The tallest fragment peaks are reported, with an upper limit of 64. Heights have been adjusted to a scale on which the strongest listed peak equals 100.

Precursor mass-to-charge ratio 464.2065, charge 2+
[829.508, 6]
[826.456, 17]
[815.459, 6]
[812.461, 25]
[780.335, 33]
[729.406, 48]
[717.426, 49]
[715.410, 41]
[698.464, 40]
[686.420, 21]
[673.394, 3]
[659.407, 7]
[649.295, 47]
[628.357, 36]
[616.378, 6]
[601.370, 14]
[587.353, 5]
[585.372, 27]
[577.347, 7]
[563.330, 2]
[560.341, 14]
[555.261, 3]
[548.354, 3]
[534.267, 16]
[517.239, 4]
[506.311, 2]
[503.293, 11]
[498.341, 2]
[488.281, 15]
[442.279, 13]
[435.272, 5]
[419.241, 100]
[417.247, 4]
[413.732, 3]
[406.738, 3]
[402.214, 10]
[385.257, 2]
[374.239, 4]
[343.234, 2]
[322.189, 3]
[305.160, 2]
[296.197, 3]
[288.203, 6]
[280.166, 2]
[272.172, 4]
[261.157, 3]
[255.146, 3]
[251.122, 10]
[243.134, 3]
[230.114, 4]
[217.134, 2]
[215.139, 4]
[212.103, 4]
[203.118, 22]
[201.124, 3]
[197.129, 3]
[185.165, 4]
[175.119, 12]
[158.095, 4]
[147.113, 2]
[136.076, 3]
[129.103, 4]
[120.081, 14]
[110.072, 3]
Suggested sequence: FMDDPFR
Match probability: 99%
Alternatives: -
PTMs: none
Formula: C42H58N10O12S
Explained intensity: 33%
Bonds covered: 6 of 6
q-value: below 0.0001
Taxon: Toxoplasma gondii
Measured neutral mass: 926.398 Da
Order not fixed by the main ion series: none
Matched peaks: {"Imm-F": 120.081, "y1-NH3": 158.095, "y1": 175.119, "a2": 251.122, "y2-NH3": 305.160, "y2": 322.189, "y3-NH3": 402.214, "y3": 419.241, "y4-NH3": 517.239, "y4": 534.267, "y5": 649.295, "y6": 780.335}

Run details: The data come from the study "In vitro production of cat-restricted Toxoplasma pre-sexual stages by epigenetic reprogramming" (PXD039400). Organisms in this study: Homo sapiens and Toxoplasma gondii RH. Sample details: strain: RH AP2XII-1 mAID / AP2XI-2 mAID; material: infected human foreskin fibroblast cells; genotype: AP2XII-1 and AP2XI-2 conditional double knockdown (auxin-inducible degron); treatment: indole-3-acetic acid (AP2 depletion); time: 48 h; medium: DMEM with 10% fetal bovine serum. Proteolysis was carried out with trypsin. Instrument used: Q Exactive HF.